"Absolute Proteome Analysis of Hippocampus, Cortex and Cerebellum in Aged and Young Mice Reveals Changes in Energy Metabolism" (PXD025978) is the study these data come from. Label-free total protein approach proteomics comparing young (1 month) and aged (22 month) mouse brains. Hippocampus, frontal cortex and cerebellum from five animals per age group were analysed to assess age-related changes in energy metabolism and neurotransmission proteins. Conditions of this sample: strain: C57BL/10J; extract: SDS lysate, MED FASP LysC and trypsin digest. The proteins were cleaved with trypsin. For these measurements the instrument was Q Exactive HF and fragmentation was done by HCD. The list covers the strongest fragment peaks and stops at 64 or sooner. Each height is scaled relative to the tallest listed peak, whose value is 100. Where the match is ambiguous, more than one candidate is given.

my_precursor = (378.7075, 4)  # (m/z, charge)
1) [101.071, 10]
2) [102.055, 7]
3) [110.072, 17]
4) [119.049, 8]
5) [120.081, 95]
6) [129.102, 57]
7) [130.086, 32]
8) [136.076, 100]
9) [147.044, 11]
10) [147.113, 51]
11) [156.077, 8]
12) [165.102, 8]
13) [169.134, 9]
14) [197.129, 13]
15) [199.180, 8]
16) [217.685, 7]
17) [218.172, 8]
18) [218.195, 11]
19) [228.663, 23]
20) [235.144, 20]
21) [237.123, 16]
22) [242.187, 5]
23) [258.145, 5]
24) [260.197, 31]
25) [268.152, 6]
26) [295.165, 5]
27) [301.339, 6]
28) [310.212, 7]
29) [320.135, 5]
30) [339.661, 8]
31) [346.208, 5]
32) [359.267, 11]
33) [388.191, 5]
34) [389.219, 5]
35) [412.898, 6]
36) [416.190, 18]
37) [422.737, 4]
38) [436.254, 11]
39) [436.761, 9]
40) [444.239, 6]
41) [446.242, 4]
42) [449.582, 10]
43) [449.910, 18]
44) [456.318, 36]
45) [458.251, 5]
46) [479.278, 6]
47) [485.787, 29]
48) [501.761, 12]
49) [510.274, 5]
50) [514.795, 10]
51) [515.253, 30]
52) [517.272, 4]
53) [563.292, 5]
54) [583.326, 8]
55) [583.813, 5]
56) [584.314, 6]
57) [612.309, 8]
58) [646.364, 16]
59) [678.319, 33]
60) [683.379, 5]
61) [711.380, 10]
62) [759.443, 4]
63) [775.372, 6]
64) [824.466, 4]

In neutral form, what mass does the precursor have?
1510.801 Da, calculated as (m/z − 1.00728) × 4.

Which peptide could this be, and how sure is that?
FQAHIRVQGEAQK (99%)

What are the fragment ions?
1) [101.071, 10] imm Q
2) [102.055, 7] imm E
3) [110.072, 17] imm H
4) [119.049, 8] n/a
5) [120.081, 95] imm F
6) [129.102, 57] y1-H2O+
7) [130.086, 32] y1-NH3+
8) [136.076, 100] n/a
9) [147.044, 11] n/a
10) [147.113, 51] y1+
11) [156.077, 8] n/a
12) [165.102, 8] n/a
13) [169.134, 9] n/a
14) [197.129, 13] n/a
15) [199.180, 8] n/a
16) [217.685, 7] n/a
17) [218.172, 8] n/a
18) [218.195, 11] n/a
19) [228.663, 23] n/a
20) [235.144, 20] n/a
21) [237.123, 16] n/a
22) [242.187, 5] n/a
23) [258.145, 5] y2-NH3+
24) [260.197, 31] n/a
25) [268.152, 6] n/a
26) [295.165, 5] n/a
27) [301.339, 6] n/a
28) [310.212, 7] n/a
29) [320.135, 5] n/a
30) [339.661, 8] n/a
31) [346.208, 5] y3+
32) [359.267, 11] n/a
33) [388.191, 5] n/a
34) [389.219, 5] y10+++
35) [412.898, 6] y11+++
36) [416.190, 18] n/a
37) [422.737, 4] n/a
38) [436.254, 11] n/a
39) [436.761, 9] n/a
40) [444.239, 6] n/a
41) [446.242, 4] n/a
42) [449.582, 10] n/a
43) [449.910, 18] n/a
44) [456.318, 36] n/a
45) [458.251, 5] y8++
46) [479.278, 6] n/a
47) [485.787, 29] n/a
48) [501.761, 12] n/a
49) [510.274, 5] b9-H2O++
50) [514.795, 10] y9++
51) [515.253, 30] n/a
52) [517.272, 4] n/a
53) [563.292, 5] n/a
54) [583.326, 8] y10++
55) [583.813, 5] n/a
56) [584.314, 6] n/a
57) [612.309, 8] n/a
58) [646.364, 16] n/a
59) [678.319, 33] n/a
60) [683.379, 5] n/a
61) [711.380, 10] n/a
62) [759.443, 4] n/a
63) [775.372, 6] n/a
64) [824.466, 4] n/a

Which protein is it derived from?
IQ motif and SEC7 domain-containing protein 1 (Iqsec1, Q8R0S2), residues 609 to 621 (other genes whose proteins hold it: 1).

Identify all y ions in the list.
y1, y3, y8, y9, y10 and y11.